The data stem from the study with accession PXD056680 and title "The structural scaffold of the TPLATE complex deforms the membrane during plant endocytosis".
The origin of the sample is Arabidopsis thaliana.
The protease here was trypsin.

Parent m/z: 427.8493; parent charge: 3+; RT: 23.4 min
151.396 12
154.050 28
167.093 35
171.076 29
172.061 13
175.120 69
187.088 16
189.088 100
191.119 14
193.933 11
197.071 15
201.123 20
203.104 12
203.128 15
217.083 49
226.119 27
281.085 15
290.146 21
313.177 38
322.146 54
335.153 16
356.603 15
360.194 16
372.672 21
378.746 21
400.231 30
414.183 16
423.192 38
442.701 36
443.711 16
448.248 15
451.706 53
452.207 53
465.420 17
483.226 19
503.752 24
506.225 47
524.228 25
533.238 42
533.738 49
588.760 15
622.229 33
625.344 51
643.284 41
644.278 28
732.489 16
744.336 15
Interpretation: SEYGTTHSEDR
Chance of being right: 0.99
Also possible: none found
Modified residues: none
Bonds covered: 8 of 10
Measured neutral mass: 1280.526 Da
Peptide ends: one end was not made by the enzyme
Stretches of unproven order: S1-E2, S8-E9
Peak assignments:
175.120 → y1 +R
290.146 → y2 +D
506.225 → y4 +SE
643.284 → y5 +H
322.146 → y5++
744.336 → y6 +T
372.672 → y6++
423.192 → y7++ +T
451.706 → y8++ +G
533.238 → y9++ +Y
217.083 → b2 +SE
414.183 → y7-H2O++
442.701 → y8-H2O++
524.228 → y9-H2O++
588.760 → y10-H2O++
189.088 → a2
203.104 → internal TT
452.207 → y8++ isotope
533.738 → y9++ isotope